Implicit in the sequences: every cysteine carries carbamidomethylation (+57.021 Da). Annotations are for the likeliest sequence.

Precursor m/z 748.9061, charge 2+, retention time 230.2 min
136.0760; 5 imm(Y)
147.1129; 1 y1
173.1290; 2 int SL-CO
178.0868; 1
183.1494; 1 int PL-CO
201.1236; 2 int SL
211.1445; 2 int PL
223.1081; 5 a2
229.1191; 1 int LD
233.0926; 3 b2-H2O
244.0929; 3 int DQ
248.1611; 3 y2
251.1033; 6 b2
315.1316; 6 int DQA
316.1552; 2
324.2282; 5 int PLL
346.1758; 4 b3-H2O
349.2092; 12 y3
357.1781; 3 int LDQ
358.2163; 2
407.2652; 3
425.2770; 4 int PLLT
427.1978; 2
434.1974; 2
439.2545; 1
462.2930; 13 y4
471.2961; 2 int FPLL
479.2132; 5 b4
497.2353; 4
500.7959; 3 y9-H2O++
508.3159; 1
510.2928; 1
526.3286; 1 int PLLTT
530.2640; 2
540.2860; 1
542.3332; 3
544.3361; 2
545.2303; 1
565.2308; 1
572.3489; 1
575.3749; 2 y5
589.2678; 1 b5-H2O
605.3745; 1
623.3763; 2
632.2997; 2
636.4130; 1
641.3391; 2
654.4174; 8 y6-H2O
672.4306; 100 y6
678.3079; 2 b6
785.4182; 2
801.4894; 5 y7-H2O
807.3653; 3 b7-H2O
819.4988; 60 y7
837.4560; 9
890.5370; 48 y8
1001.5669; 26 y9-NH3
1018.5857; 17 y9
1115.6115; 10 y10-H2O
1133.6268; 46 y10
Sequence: YSLDQAFPLLTTK
Confidence: 99%
PTMs: none; Intensity explained: 90%; Backbone bonds with an ion: 11 of 12; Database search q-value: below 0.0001; Species: Toxoplasma gondii

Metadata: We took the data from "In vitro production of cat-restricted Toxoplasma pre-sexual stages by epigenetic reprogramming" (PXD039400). Organisms in this study: Homo sapiens and Toxoplasma gondii RH. Recorded for this sample: strain: RH AP2XII-1 mAID / AP2XI-2 mAID; material: infected human foreskin fibroblast cells; genotype: AP2XII-1 and AP2XI-2 conditional double knockdown (auxin-inducible degron); treatment: indole-3-acetic acid (AP2 depletion); time: 48 h; medium: DMEM with 10% fetal bovine serum. For digestion, trypsin was used. Source instrument: Q Exactive HF.